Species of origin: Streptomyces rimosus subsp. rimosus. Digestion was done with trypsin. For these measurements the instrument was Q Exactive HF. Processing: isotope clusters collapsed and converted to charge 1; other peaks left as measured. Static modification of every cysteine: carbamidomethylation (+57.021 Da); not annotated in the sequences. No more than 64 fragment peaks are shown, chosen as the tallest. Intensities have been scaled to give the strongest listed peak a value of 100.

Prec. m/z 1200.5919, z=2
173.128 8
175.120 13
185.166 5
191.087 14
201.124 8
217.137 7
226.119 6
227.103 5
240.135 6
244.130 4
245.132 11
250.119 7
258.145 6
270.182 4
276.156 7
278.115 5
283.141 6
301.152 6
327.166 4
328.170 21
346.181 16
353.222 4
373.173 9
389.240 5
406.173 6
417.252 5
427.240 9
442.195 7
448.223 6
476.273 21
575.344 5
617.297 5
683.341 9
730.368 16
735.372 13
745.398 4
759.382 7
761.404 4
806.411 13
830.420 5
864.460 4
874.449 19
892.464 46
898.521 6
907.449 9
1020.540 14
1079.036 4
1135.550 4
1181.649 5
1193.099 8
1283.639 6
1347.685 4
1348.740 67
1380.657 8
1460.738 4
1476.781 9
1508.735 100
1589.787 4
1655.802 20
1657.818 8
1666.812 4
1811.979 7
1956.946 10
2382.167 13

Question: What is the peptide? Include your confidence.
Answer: MLTVGDKFPEFDLTACVSLEK (confidence 99%)

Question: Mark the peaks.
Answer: int. TV-CO (173.13), int. TV (201.12), a2 (217.14), int. PE (227.10), int. DK (244.13), b2 (245.13), y2-H2O (258.15), y2 (276.16), int. GDK (301.15), b3-H2O (328.17), b3 (346.18), int. TVGD (373.17), y3 (389.24), b4-H2O (427.24), int. GDKF (448.22), y4 (476.27), y5 (575.34), b6 (617.30), y6 (735.37), b7 (745.40), y7 (806.41), b8-H2O (874.45), b8 (892.46), y8 (907.45), y9 (1020.54), b12 (1380.66), y13 (1508.74), y14 (1655.80)

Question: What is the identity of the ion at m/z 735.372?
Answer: The ion at m/z 735.372 is y6, corresponding to the last 6 residues (CVSLEK), charge 1+.

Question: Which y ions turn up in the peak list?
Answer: y2, y3, y4, y5, y6, y7, y8, y9, y13 and y14.

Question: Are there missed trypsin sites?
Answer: 1 in total, after K7.

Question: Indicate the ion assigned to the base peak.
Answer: At m/z 1508.735: y13, corresponding to the last 13 residues (PEFDLTACVSLEK), charge 1+.